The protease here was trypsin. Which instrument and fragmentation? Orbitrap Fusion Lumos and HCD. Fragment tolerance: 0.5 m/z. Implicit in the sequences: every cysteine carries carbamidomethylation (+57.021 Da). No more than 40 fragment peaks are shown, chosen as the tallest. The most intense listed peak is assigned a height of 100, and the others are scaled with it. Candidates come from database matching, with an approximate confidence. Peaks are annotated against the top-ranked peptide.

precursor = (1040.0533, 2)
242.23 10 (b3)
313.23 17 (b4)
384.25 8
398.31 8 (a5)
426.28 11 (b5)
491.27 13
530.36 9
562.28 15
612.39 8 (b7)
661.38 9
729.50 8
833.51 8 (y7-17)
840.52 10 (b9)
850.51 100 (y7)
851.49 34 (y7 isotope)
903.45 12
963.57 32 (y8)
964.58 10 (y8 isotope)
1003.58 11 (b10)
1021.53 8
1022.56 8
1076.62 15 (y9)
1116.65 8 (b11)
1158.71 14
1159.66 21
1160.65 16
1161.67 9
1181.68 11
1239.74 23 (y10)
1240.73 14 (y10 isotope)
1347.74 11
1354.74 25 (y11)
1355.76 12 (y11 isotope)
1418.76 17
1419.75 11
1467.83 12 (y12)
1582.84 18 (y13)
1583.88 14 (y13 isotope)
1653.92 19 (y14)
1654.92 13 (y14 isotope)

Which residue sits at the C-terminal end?
Arginine (R).

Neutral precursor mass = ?
2078.092 Da, which is the difference m/z − 1.00728 multiplied by 2.

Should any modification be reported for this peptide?
No, none.

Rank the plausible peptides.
{"AGIALADLDYIIPHQANQR": "99%"}

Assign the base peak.
The peak at m/z 850.51 is assigned to y7, which represents the last 7 residues (PHQANQR), charge 1+.

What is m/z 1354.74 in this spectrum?
You are looking at y11 at m/z 1354.74, which corresponds to the last 11 residues (DYIIPHQANQR), charge 1+.

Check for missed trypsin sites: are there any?
Zero missed sites.

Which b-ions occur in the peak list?
b3, b4, b5, b7, b9, b10 and b11.